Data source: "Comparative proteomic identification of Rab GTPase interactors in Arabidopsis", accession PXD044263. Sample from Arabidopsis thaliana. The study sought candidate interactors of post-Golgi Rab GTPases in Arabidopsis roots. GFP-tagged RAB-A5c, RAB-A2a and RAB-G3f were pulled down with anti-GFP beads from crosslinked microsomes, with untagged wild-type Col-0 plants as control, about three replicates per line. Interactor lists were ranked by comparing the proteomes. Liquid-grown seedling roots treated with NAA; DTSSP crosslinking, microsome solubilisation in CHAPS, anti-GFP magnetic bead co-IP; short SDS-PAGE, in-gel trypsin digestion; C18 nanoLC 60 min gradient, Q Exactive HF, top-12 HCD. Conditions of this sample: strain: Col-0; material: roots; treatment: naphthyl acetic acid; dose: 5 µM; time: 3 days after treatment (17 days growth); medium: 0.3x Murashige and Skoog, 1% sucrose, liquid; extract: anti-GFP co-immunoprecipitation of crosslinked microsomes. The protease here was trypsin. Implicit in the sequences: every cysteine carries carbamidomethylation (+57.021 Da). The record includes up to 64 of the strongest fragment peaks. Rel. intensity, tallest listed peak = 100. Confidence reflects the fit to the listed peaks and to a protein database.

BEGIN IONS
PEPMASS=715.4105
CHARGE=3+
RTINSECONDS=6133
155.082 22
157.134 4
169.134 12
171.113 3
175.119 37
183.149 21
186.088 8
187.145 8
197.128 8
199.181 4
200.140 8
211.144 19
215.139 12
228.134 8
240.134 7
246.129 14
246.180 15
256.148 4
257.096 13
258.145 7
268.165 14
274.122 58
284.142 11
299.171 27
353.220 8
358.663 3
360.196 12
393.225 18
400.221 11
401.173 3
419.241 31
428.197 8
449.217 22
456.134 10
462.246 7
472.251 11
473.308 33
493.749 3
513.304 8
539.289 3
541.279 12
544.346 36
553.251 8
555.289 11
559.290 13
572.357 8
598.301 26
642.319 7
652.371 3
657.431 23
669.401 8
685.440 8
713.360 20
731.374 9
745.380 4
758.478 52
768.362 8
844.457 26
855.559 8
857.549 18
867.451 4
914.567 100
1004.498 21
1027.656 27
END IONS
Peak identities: 246.18 -> y2 | 473.31 -> y4 | 544.35 -> y5 | 657.43 -> y6 | 758.48 -> y7 | 857.55 -> y8 | 914.57 -> y9 | 1027.66 -> y10 | 274.12 -> b2 | 428.20 -> b4 | 541.28 -> b5 | 598.30 -> b6 | 745.38 -> b7 | 1004.50 -> b10 | 246.13 -> a2 | 155.08 -> internal PG | 171.11 -> internal GI | 186.09 -> internal AN | 187.15 -> internal TL-CO | 197.13 -> internal TL-H2O | 200.14 -> internal NI-CO | 215.14 -> internal TL | 228.13 -> internal NI | 240.13 -> internal GVT-H2O | 258.15 -> internal GVT | 268.17 -> internal PGI | 299.17 -> internal LAN | 400.22 -> internal TLAN
Candidates:
1. ICPGIGFTSALIGVTLANIVK (confident, 99%)
Modified residues: only the fixed ones
Elemental formula: C98H166N24O27S
Theoretical neutral mass: 2143.2075 Da
Matched intensity: 59%
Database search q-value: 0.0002